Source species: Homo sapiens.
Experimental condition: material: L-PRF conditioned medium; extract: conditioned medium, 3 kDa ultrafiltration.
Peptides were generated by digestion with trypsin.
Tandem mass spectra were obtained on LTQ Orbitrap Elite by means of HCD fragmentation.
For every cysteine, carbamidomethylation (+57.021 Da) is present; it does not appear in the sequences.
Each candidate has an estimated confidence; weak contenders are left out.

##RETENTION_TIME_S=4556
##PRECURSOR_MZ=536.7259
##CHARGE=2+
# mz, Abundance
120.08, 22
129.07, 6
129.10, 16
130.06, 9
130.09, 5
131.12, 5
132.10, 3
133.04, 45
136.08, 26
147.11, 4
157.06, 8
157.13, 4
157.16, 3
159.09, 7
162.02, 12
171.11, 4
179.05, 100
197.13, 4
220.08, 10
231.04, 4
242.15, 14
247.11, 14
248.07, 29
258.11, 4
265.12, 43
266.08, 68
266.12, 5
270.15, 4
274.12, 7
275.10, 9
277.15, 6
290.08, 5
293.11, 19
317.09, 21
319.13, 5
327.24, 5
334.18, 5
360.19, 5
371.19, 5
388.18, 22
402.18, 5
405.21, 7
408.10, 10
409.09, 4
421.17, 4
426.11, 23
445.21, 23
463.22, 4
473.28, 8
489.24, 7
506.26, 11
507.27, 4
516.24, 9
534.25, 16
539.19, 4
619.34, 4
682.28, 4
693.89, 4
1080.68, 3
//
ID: EYLGAICSC
P(correct): 0.99
Alternative assignments: none close
Modifications: only the fixed ones; Error: +0.7 ppm; Share of listed intensity explained: 68%; Source protein: Fibronectin (FN1, P02751); Residues: 2402-2410; Taxon: Homo sapiens; Measured neutral mass: 1071.437 Da; Cleavage: one end was not made by the enzyme; Residues the ladder does not order: E1-Y2, L3-G4
Interpreted peaks: 129.07 (internal GA), 133.04 (C(cam) immonium), 136.08 (Y immonium), 171.11 (internal LG), 179.05 (y1), 242.15 (internal LGA), 248.07 (y2-H2O), 265.12 (a2), 266.08 (y2), 274.12 (internal IC), 275.10 (b2-H2O), 277.15 (internal YL), 293.11 (b2), 334.18 (internal YLG), 388.18 (b3-H2O), 402.18 (internal GAIC), 405.21 (internal YLGA), 408.10 (y3-H2O), 426.11 (y3), 445.21 (b4-H2O), 463.22 (b4), 516.24 (b5-H2O), 534.25 (b5), 539.19 (y4)